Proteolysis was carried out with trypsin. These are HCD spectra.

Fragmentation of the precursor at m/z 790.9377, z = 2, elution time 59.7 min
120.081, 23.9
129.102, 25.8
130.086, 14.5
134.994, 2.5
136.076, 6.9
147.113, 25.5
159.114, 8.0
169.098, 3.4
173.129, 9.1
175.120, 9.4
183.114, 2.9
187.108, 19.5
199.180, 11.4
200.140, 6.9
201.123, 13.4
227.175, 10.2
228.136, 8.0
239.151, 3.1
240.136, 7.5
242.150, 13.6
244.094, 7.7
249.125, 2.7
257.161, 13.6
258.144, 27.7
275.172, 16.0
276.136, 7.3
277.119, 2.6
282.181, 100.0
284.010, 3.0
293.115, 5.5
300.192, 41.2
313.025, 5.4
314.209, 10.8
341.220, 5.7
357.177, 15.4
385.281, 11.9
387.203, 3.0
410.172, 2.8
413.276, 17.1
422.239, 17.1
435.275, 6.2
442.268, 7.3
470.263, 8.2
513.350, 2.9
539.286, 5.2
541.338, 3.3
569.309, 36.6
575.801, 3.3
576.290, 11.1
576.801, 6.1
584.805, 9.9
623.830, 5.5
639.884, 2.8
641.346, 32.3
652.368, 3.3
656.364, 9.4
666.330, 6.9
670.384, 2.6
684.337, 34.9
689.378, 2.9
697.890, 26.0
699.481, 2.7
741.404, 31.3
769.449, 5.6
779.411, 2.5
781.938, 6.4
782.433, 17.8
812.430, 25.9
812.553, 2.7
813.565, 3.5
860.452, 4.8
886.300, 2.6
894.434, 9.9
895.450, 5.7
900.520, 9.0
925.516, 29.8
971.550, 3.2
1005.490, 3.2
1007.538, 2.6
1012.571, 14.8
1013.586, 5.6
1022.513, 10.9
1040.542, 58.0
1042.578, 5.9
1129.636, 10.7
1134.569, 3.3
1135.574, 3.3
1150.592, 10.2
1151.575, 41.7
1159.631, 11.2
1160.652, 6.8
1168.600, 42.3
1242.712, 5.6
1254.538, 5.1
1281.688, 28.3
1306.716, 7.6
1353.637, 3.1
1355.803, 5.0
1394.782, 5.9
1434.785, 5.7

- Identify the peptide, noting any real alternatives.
  VSLLQDLKDFFQK (prob. 99%)

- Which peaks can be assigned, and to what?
  - imm(F), 120.081
- y1-H2O, 129.102
- y1-NH3, 130.086
- y1, 147.113
- a2, 159.114
- b2-H2O, 169.098
- int SL-CO, 173.129
- int SL-H2O, 183.114
- b2, 187.108
- int LL-CO, 199.180
- int SL, 201.123
- int LL, 227.175
- int LQ, 242.150
- int QD, 244.094
- y2-H2O, 257.161
- y2-NH3, 258.144
- y2, 275.172
- int FQ, 276.136
- b3-H2O, 282.181
- b3, 300.192
- int SLL, 314.209
- int LQD, 357.177
- a4, 385.281
- int DFF, 410.172
- b4, 413.276
- y3, 422.239
- int SLLQ, 442.268
- int LLQD, 470.263
- b5, 541.338
- y4, 569.309
- y9-H2O²⁺, 575.801
- y9-NH3²⁺, 576.290
- y9²⁺, 584.805
- y10²⁺, 641.346
- b6, 656.364
- y5-H2O, 666.330
- y5, 684.337
- y11-NH3²⁺, 689.378
- y11²⁺, 697.890
- y12²⁺, 741.404
- b7, 769.449
- prec-H2O²⁺, 781.938
- prec-NH3²⁺, 782.433
- y6, 812.430
- y7, 925.516
- b9, 1012.571
- y8, 1040.542
- y9-H2O, 1150.592
- y9-NH3, 1151.575
- b10, 1159.631
- y9, 1168.600
- y10, 1281.688
- b11, 1306.716
- y11, 1394.782